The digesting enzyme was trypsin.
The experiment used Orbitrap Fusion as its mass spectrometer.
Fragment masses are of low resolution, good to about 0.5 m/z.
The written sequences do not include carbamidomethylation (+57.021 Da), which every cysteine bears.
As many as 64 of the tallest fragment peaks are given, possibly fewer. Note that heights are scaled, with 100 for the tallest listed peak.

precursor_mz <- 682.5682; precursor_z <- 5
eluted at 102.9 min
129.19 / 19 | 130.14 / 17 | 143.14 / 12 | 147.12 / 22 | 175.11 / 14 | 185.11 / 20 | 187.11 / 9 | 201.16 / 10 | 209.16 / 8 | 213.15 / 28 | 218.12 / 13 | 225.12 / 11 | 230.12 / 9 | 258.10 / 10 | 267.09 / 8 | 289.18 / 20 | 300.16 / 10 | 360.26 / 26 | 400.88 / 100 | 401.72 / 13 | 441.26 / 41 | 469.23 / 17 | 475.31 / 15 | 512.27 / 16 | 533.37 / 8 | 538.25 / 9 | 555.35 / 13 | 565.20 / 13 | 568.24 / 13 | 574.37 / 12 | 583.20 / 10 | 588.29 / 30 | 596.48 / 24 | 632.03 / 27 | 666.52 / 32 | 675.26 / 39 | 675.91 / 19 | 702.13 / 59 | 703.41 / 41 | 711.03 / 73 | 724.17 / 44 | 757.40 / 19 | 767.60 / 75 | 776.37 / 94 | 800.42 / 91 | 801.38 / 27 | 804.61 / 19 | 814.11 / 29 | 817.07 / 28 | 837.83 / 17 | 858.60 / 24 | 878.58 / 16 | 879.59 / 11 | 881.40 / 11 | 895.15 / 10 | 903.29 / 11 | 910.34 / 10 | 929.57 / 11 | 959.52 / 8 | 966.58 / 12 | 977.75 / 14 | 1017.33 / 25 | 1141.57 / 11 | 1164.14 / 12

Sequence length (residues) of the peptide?
34 residues in total.

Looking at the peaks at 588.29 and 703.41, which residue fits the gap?
A difference of 115.12 is observed; it matches aspartate (D), residue mass 115.03.

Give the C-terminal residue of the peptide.
Lysine [K].

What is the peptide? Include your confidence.
TTEHVDARPALASALVTAIDHVGIAVPDLDAAAK (0.99)

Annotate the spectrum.
ion	m/z
y1	147.12
y2	218.12
y3	289.18
y4	360.26
y5	475.31
y6	588.29
y7	703.41
y8	800.42
y8^2	400.88
b4	469.23
b5	568.24
b8	910.34
b11^2	596.48
b12^2	632.03
b13^2	675.26
b14^2	711.03
b15^2	767.60
b16^2	817.07
b19^2	959.52
b21^3	724.17
b22^3	757.40
b23^3	776.37
b24^3	814.11
y2-NH3	201.16
b2-H2O	185.11
b17-H2O^2	858.60
a2	175.11
a4	441.26
b20^2 or b30^3	1017.33
y8 M+1	801.38

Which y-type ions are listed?
y1, y2, y3, y4, y5, y6, y7 and y8.

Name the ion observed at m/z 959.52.
m/z 959.52 represents b19^2, namely the first 19 residues (TTEHVDARPALASALVTAI), charge 2+.

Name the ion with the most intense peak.
The signal at m/z 400.88 corresponds to y8^2, namely the last 8 residues (PDLDAAAK), charge 2+.

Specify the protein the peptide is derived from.
Methylmalonyl CoA epimerase (MSMEI_4794, I7G6C1), residues 2 to 35.